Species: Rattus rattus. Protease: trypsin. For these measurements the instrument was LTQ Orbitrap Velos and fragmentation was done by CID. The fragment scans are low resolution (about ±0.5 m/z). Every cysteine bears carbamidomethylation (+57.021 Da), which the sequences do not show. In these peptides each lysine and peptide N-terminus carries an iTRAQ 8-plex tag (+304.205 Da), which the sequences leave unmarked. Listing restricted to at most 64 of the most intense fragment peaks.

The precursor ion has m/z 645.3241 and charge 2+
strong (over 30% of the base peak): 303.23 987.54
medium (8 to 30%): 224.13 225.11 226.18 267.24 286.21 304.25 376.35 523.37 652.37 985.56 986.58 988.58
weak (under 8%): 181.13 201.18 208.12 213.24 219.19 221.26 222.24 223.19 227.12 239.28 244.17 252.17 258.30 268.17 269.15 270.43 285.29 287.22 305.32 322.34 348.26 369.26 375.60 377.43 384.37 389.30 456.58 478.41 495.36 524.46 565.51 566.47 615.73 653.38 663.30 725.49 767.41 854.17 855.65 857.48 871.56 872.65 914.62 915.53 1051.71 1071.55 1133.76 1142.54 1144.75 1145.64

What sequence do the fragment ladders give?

The neutral mass is 1288.634 Da for the 2+ precursor at m/z 645.3241.

From a start of water plus a proton (19.018), the y ions read from the C-terminal end:
y2 303.23: +284.21 = a gap that fits F + H, or H + M(+15.99), or Q + R (order open)
y 652.37: +349.14 = a gap that fits W + Y (order open)
y 767.41: +115.04 = D
MH+ - last y ion: 522.23 = a gap that fits A + F, or A + M(+15.99), or M + S, after taking off the terminal +304.21 (order open)

Stepping through the b ions from the N-terminus, beginning from a proton (1.007):
b1 376.35: +375.34 = A with the terminal +304.21
b2 523.37: +147.02 = F
b4 725.49: +202.12 = a gap that fits A + M, or D + S, or T + T (order open)
b5 872.65: +147.16 = F
b6 987.54: +114.89 = D
(MH+ - H2O) less the final b ion: 284.09 = a gap that fits F + H, or H + M(+15.99), or Q + R (order open)

b 725.49 plus y 652.37 differs from the neutral mass plus two protons by 87.21 = S

Combined: AFDSFD<284.21>. These steps give only the mass of each gap.

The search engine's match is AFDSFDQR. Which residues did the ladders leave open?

284.21: QR, 284.160 by calculation
Whole peptide: calculated 1288.635 Da, measured 1288.634.

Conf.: 99%
Explained peaks: y2 (303.23); b6 (987.54); y5 (652.37); b1 (376.35); b6 M+1 (988.58); y2-NH3 (286.21); b2 (523.37); y2-H2O (285.29); y5 M+1 (653.38); y6 (767.41); a1 (348.26); b1 M+1 (377.43); b2 M+1 (524.46); b5 (872.65); b4 (725.49)